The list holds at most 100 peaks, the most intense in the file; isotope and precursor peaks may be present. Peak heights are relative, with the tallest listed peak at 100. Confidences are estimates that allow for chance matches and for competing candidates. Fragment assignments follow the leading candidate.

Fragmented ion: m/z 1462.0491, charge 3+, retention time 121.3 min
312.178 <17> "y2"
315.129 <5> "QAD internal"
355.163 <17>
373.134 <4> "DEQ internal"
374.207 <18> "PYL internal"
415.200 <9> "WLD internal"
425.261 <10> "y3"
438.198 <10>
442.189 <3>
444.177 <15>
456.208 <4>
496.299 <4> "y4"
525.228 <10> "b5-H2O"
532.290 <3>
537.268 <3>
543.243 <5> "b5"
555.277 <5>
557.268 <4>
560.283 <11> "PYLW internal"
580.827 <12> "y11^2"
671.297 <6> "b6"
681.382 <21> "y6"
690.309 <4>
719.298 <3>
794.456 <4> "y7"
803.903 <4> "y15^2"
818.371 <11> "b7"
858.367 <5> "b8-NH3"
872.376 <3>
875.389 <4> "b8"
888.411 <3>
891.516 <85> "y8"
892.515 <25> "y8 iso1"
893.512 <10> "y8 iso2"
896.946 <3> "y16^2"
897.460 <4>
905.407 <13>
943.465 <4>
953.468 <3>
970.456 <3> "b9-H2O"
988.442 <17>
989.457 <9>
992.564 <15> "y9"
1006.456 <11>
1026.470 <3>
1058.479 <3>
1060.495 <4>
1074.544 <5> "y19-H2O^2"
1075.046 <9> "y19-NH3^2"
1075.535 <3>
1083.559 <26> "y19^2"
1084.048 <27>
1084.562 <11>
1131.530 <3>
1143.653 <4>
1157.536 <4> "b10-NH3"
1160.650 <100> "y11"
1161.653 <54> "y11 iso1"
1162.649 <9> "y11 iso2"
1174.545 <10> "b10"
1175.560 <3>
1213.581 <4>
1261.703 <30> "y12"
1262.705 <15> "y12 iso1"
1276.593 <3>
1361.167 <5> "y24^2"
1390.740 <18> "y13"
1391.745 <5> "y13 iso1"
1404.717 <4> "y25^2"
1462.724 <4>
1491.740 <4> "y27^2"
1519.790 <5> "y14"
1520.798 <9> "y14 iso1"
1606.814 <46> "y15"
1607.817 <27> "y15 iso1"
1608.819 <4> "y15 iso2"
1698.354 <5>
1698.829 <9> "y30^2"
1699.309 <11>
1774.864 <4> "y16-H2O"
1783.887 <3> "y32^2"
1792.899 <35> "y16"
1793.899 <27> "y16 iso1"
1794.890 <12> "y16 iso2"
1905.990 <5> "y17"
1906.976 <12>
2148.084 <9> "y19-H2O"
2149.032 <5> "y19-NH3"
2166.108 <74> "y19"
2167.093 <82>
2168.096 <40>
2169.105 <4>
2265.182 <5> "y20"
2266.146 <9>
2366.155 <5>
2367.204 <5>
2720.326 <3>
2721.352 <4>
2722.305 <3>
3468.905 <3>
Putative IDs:
* VQADEQFGIWLDSSSPEQ(+0.98)TVPYLWSEETPATPIGQAIHR (0.65)
* anything else (0.35)

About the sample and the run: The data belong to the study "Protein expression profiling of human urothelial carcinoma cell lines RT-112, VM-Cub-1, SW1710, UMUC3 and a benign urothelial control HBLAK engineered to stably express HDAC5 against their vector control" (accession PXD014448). Source species: Homo sapiens. The sample: strain: UM-UC-3; material: cultured cells; genotype: empty vector control; health: urothelial carcinoma; medium: DMEM GlutaMAX with 10% fetal calf serum. The protein sample was treated with trypsin for digestion. Fragmentation was carried out by HCD, with Q Exactive as the instrument.